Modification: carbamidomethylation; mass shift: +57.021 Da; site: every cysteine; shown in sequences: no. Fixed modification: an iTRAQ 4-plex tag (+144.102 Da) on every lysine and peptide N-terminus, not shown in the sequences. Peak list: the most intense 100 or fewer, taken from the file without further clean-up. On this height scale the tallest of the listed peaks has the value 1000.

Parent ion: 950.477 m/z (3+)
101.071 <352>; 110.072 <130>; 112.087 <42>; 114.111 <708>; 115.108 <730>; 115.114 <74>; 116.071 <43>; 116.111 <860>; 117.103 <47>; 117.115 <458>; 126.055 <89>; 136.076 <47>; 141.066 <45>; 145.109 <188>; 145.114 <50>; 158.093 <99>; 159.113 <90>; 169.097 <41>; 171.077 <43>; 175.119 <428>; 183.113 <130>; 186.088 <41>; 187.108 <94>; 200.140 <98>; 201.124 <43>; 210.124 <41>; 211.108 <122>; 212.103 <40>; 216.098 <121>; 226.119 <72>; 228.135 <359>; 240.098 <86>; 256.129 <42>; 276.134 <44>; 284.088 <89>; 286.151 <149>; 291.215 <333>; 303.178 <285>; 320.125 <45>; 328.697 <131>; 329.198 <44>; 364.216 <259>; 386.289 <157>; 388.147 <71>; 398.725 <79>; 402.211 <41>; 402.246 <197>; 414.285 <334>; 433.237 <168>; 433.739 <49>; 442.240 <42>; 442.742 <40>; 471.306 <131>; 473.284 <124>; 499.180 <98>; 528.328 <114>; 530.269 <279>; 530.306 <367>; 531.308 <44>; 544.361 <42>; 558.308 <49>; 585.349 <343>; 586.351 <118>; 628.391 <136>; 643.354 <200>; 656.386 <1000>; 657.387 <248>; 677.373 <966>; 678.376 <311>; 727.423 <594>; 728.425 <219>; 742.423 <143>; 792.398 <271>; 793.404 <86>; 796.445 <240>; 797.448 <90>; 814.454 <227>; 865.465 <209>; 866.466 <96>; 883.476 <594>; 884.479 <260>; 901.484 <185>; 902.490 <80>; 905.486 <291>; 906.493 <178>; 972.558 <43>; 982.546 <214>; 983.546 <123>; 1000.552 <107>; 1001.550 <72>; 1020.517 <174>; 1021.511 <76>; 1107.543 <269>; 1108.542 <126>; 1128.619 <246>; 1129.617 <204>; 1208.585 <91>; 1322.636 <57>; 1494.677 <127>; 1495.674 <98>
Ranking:
* IGVGGGAASSVQVQGDNTSDLDFGAVQR 99%
Theoretical neutral mass: 2848.4073 Da
From protein: Phosphoribosylformylglycinamidine synthase (Pfas, Q5SUR0)
Location: 459-486
Neutral mass: 2848.409 Da
Order taken from the database: I1-V3, V13-Q14, G15-D16
Peak labels: y1 +R = 175.12, y2 +Q = 303.18, y3 +V = 402.25, y4 +A = 473.28, y5 +G = 530.31, y6 +F = 677.37, y7 +D = 792.40, y8 +L = 905.49, y9 +D = 1020.52, y10 +S = 1107.54, y11 +T = 1208.59, y12 +N = 1322.64, y14 +GD = 1494.68, b3 +IGV = 414.29, b4 +G = 471.31, b5 +G = 528.33, b6 +G = 585.35, b7 +A = 656.39, b8 +A = 727.42, b9 +S = 814.45, b10 +S = 901.48, b11 +V = 1000.55, b12 +Q = 1128.62, y1-NH3 = 158.09, y2-NH3 = 286.15, b9-H2O = 796.45, b10-H2O = 883.48, b11-H2O = 982.55, a3 = 386.29, a7 = 628.39, a11 = 972.56, int SV-CO = 159.11, int SV-H2O = 169.10, int QG = 186.09, int SV = 187.11, int VQ-CO = 200.14, int NT = 216.10, int VQ = 228.14, int FGA = 276.13, int DFG = 320.13, int GDNT = 388.15, imm(Q) = 101.07, imm(R-NH3) = 112.09, whole tag = 145.11, tag reporter = 114.11, tag reporter = 115.11, tag reporter = 115.11, tag reporter = 116.11, tag reporter = 117.10, tag reporter = 117.12, y5+i = 531.31, b6+i = 586.35, b7+i = 657.39, y6+i = 678.38, b8+i = 728.43, y7+i = 793.40, b9-H2O+i = 797.45, b10-H2O+i = 884.48, b10+i = 902.49, y8+i = 906.49, b11-H2O+i = 983.55, b11+i = 1001.55, y10+i = 1108.54, b12+i = 1129.62, y14+i = 1495.67

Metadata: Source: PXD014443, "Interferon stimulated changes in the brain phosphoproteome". The sample was sourced from Mus musculus. The study asks how type I interferon (IFN-α) changes protein phosphorylation in the brain. Primary mouse microglia and astrocytes were treated with IFN-α for 0, 5, 15 and 30 min, and cerebella of transgenic GIFN39 mice with brain-targeted IFN-α production were compared with wild-type mice. Conditions were multiplexed with isobaric labels, and peptides were split into phospho-enriched and non-phosphorylated populations with HILIC fractionation. Digestion: trypsin. These spectra were measured on Q Exactive.